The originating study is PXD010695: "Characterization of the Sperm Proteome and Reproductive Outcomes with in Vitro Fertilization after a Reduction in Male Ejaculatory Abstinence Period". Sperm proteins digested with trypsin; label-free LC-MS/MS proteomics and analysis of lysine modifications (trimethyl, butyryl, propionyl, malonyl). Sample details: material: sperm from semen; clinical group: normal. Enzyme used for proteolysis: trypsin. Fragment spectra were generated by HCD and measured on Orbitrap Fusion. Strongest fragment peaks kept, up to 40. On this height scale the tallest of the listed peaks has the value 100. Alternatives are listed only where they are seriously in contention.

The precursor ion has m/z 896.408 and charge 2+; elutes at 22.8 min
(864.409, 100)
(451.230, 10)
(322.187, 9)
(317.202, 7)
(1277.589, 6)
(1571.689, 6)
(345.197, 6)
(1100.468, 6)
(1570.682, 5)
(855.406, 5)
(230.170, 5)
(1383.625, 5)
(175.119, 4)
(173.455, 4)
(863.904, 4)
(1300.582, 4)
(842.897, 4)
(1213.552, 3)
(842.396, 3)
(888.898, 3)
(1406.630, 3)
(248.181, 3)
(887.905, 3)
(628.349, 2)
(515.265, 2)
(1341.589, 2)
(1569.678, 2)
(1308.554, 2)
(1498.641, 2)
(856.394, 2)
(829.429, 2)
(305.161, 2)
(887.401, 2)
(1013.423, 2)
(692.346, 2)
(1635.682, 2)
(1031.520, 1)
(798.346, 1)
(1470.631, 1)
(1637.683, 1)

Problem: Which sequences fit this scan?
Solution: (tmt)-DM(ox)SISNTTMDEFR
Match probability: 99%

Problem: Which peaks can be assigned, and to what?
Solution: 175.12 is y1; 322.19 is y2; 451.23 is y3; 798.35 is y6; 1100.47 is y9; 1213.55 is y10; 1300.58 is y11; 345.20 is b1; 692.35 is b4; 1341.59 is b10; 1470.63 is b11; 305.16 is y2-NH3; 1383.63 is y12-CH4SO; 515.27 is b3-CH4SO; 628.35 is b4-CH4SO; 829.43 is b6-CH4SO; 1031.52 is b8-CH4SO; 1277.59 is b10-CH4SO; 1406.63 is b11-CH4SO; 317.20 is a1; 864.41 is parent-CH4SO^2; 887.40 is parent-H2O^2; 230.17 is cleaved tag; 887.91 is parent-H2O^2 iso1

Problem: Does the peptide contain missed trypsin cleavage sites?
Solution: No missed cleavages.